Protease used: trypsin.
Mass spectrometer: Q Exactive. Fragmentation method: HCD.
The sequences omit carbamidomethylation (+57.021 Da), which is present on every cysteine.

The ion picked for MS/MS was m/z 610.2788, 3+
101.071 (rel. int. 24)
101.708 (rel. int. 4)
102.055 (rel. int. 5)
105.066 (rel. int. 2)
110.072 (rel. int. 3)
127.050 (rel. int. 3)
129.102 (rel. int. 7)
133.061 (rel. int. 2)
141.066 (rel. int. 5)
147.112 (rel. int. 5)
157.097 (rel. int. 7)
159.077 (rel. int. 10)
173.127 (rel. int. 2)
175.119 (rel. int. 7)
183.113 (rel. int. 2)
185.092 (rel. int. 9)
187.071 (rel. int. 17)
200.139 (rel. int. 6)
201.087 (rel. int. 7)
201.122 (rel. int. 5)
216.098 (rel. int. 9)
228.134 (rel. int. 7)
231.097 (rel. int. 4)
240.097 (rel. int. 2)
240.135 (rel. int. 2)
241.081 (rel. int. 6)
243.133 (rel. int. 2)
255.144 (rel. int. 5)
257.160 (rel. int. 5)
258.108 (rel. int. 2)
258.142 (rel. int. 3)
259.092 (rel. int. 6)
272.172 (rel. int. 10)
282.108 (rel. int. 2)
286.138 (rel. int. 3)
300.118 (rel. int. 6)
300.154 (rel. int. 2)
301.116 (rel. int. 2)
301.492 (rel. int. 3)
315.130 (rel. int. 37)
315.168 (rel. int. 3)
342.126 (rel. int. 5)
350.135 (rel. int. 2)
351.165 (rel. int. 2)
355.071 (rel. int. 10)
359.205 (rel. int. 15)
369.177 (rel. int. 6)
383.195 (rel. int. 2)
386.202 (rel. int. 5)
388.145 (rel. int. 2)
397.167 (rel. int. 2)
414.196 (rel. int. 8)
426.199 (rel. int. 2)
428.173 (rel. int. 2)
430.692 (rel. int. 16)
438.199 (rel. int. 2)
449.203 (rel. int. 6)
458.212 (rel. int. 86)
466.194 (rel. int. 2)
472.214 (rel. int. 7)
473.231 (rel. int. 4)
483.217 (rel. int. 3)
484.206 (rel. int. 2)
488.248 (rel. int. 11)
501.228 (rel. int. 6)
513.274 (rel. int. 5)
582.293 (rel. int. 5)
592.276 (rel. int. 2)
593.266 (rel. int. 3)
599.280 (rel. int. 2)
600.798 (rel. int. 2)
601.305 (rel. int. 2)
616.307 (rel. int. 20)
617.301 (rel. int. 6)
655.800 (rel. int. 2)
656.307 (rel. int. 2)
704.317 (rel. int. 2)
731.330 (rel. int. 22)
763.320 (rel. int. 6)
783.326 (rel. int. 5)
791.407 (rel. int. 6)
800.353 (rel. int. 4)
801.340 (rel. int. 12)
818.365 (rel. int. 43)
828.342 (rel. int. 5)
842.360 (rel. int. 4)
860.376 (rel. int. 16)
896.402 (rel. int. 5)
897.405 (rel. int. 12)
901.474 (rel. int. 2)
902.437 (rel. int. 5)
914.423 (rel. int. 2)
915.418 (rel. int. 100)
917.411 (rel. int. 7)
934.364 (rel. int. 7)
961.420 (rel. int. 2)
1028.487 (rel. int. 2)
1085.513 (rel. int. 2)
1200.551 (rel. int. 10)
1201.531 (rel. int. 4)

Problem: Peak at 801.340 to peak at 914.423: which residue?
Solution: Observed 113.083, residue mass 113.084, matched to leucine or isoleucine (L/I).

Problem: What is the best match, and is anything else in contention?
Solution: GEQVSQN(deam)GLPSDQESPR
How sure: secure, 98%

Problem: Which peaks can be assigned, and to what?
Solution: 175.119 (y1 +R); 272.172 (y2 +P); 359.205 (y3 +S); 488.248 (y4 +E); 616.307 (y5 +Q); 731.330 (y6 +D); 818.365 (y7 +S); 915.418 (y8 +P); 458.212 (y8++); 1085.513 (y10 +GL); 1200.551 (y11 +N(deam)); 187.071 (b2 +GE); 315.130 (b3 +Q); 414.196 (b4 +V); 501.228 (b5 +S); 801.340 (b8 +QN(deam)G); 914.423 (b9 +L); 255.144 (y2-NH3); 599.280 (y5-NH3); 800.353 (y7-H2O); 449.203 (y8-H2O++); 655.800 (y12-H2O++); 397.167 (b4-NH3); 483.217 (b5-H2O); 484.206 (b5-NH3); 783.326 (b8-H2O); 896.402 (b9-H2O); 897.405 (b9-NH3); 159.077 (a2); 386.202 (a4); 157.097 (int(PS-CO)); 185.092 (int(PS)); 200.139 (int(QV-CO)); 216.098 (int(SQ)); 228.134 (int(QV)); 240.097 (int(EQ-H2O)); 258.108 (int(EQ)); 282.108 (int(PSD-H2O)); 286.138 (int(N(deam)GL)); 300.118 (int(PSD)); 301.116 (int(QN(deam)G)); 315.168 (int(QVS)); 383.195 (int(N(deam)GLP)); 388.145 (int(SQN(deam)G)); 101.071 (immonium Q); 102.055 (immonium E); 656.307 (y12-H2O++ iso1)

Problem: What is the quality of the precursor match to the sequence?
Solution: Error in ppm: -4.9 (calculated m/z 610.2818).

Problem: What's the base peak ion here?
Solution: The signal at m/z 915.418 is annotated y8: the last 8 residues (PSDQESPR), charge 1+.